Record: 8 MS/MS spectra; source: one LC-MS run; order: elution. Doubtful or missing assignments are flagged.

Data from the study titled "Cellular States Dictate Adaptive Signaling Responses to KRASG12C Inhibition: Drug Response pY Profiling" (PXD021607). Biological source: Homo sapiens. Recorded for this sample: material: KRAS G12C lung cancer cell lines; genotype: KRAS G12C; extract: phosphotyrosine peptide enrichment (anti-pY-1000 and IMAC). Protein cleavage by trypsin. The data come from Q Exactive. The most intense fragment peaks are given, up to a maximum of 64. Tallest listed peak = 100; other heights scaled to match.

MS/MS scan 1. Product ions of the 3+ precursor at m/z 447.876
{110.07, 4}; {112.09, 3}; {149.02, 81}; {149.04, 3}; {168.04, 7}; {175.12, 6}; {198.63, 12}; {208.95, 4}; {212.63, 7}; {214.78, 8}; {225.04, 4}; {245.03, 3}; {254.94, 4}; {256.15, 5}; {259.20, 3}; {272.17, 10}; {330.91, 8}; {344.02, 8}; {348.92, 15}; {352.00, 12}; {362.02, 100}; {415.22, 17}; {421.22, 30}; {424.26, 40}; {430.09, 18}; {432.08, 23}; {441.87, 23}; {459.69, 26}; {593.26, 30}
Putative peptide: [+229.1629]-GHSC[+57.0215]Y[+79.9663]RPR 0.95
Explained intensity: 28%; Source protein: Small ribosomal subunit protein eS6 (RPS6, P62753)
Peak identities: 110.07 is Imm-H; 112.09 is Imm-R-NH3; 175.12 is y1; 212.63 is b2 2+; 256.15 is b3 2+; 259.20 is a1; 272.17 is y2; 415.22 is parent-H3PO4 3+; 424.26 is b2; 441.87 is parent-H2O 3+; 459.69 is y6 2+

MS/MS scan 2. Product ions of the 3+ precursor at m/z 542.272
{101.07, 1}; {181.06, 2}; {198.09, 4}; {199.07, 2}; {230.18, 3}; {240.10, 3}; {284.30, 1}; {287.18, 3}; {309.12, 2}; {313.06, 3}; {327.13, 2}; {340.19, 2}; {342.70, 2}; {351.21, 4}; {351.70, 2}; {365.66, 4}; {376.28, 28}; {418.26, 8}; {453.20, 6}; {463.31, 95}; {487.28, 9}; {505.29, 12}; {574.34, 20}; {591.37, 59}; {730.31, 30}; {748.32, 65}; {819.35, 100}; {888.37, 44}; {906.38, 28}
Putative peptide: [+229.1629]-TSSY[+79.9663]ASQQSK[+229.1629] 0.99
Explained intensity: 93%; Source protein: EEIG family member 2 (EEIG2, Q5T8I3)
Peak identities: 101.07 is Imm-Q; 287.18 is y3-H2O 2+; 351.21 is y4-H2O 2+; 351.70 is y4-NH3 2+; 376.28 is y1; 418.26 is b2; 463.31 is y2; 487.28 is b3-H2O; 505.29 is b3; 574.34 is y3-NH3; 591.37 is y3; 730.31 is b4-H2O; 748.32 is b4; 819.35 is b5; 888.37 is b6-H2O; 906.38 is b6

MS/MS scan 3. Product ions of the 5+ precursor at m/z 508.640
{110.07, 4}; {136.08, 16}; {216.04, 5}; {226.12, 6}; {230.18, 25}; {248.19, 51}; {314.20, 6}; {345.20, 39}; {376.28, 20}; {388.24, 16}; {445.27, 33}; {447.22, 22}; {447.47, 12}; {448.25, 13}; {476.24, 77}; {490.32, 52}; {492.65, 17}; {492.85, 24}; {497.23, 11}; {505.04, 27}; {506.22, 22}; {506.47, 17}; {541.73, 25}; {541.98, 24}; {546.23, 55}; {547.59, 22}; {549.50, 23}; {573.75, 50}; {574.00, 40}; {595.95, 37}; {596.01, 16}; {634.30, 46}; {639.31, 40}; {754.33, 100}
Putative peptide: [+229.1629]-DMYDK[+229.1629]EY[+79.9663]Y[+79.9663]SVHNK[+229.1629] 0.55; else [+229.1629]-DMYDK[+229.1629]EYY[+79.9663]S[+79.9663]VHNK[+229.1629] 0.20; else [+229.1629]-DMYDK[+229.1629]EY[+79.9663]YS[+79.9663]VHNK[+229.1629] 0.20
Localization is not certain.
Source protein: Hepatocyte growth factor receptor (MET, P08581)
Peak identities (first sequence): 110.07 is Imm-H; 136.08 is Imm-Y; 216.04 is Imm-Y(ph); 314.20 is y3 2+; 345.20 is b1; 376.28 is y1; 448.25 is a2; 476.24 is b2; 490.32 is y2; 505.04 is parent-H2O 5+; 595.95 is y9 3+; 634.30 is y10 3+; 639.31 is b3; 754.33 is b4

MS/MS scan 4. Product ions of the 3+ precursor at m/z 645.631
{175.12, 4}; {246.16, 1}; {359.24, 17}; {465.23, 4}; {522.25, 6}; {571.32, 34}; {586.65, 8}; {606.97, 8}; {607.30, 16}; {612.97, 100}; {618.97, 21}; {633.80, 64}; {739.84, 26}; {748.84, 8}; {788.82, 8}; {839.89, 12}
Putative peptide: [+229.1629]-Y[+79.9663]RSVNGGPGS[+79.9663]PDLAR 0.70; else [+229.1629]-YRS[+79.9663]VNGGPGS[+79.9663]PDLAR 0.15
Localization is not certain.
Source protein: Protocadherin-7 (PCDH7, O60245)
Peak identities (first sequence): 175.12 is y1; 246.16 is y2; 359.24 is y3; 465.23 is b5 2+; 522.25 is b7 2+; 571.32 is y5; 612.97 is parent-H3PO4 3+; 633.80 is b10-H3PO4 2+; 739.84 is b12-H3PO4 2+; 788.82 is b12 2+

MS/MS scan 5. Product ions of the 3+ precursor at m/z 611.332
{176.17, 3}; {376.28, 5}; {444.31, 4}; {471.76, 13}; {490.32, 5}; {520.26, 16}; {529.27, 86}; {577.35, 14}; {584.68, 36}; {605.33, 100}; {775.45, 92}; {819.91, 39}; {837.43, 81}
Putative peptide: [+229.1629]-TIY[+79.9663]VRDPTSNK[+229.1629] 0.98
Explained intensity: 68%; Source protein: Tyrosine-protein kinase Lyn (LYN, P07948)
Peak identities: 376.28 is y1; 444.31 is b2; 471.76 is b5 2+; 490.32 is y2; 520.26 is b6-H2O 2+; 529.27 is b6 2+; 577.35 is y3; 605.33 is parent-H2O 3+; 775.45 is y5

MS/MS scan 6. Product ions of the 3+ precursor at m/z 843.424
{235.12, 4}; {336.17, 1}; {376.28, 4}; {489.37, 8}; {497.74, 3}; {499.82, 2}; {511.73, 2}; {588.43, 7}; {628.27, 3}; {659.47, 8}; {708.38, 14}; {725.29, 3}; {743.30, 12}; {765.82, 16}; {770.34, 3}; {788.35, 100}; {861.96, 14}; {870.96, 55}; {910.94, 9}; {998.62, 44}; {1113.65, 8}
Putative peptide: [+229.1629]-TY[+79.9663]VDPHTYEDPNQAVLK[+229.1629] 0.99
Explained intensity: 91%; Source protein: Ephrin type-A receptor 2 (EPHA2, P29317)
Peak identities: 235.12 is int(PH); 336.17 is int(PHT); 376.28 is y1; 489.37 is y2; 499.82 is y7 2+; 511.73 is b6 2+; 588.43 is y3; 628.27 is int(PHTYE); 659.47 is y4; 743.30 is int(PHTYED); 765.82 is b10 2+; 770.34 is b4-H2O; 788.35 is b4; 861.96 is y13-H2O 2+; 870.96 is y13 2+; 998.62 is y7; 1113.65 is y8

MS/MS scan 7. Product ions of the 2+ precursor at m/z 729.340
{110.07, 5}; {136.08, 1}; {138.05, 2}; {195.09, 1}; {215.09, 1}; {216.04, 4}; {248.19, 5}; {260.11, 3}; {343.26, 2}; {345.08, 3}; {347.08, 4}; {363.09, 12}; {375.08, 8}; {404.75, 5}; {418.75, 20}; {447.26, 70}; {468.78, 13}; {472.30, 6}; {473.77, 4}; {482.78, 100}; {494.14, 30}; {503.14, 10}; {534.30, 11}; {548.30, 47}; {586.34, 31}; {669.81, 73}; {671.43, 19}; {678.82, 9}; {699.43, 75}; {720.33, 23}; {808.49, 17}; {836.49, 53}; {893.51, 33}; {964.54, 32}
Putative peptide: [+229.1629]-LENLHGAMY[+79.9663]T 0.99
Explained intensity: 94%; Source protein: E3 ubiquitin-protein ligase RNF181 (RNF181, Q9P0P0)
Peak identities: 110.07 is Imm-H; 136.08 is Imm-Y; 195.09 is int(HG); 216.04 is Imm-Y(ph); 260.11 is int(GAM); 343.26 is b1; 345.08 is y2-H2O; 347.08 is int(MY[+79.9663]-CO); 363.09 is y2; 375.08 is int(MY[+79.9663]); 418.75 is b5 2+; 447.26 is b6 2+; 472.30 is b2; 473.77 is b7-H2O 2+; 482.78 is b7 2+; 494.14 is y3; 503.14 is int(GAMY[+79.9663]); 548.30 is b8 2+; 586.34 is b3; 669.81 is b9 2+; 671.43 is a4; 699.43 is b4; 720.33 is parent-H2O 2+; 808.49 is a5; 836.49 is b5; 893.51 is b6; 964.54 is b7

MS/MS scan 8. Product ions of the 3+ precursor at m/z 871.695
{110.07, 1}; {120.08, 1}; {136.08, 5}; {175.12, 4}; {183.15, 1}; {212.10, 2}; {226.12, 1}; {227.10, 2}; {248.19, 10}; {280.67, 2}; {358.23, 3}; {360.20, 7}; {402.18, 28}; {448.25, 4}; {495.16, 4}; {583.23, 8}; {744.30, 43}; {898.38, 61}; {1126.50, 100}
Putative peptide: [+229.1629]-SMGYDDLDYGMMSDY[+79.9663]GTARR 0.85
Explained intensity: 86%; Source protein: Catenin delta-1 (CTNND1, O60716)
Peak identities: 136.08 is Imm-Y; 175.12 is y1; 280.67 is y5 2+; 402.18 is y6 2+; 448.25 is b2; 744.30 is y12 2+; 898.38 is b6; 1126.50 is b8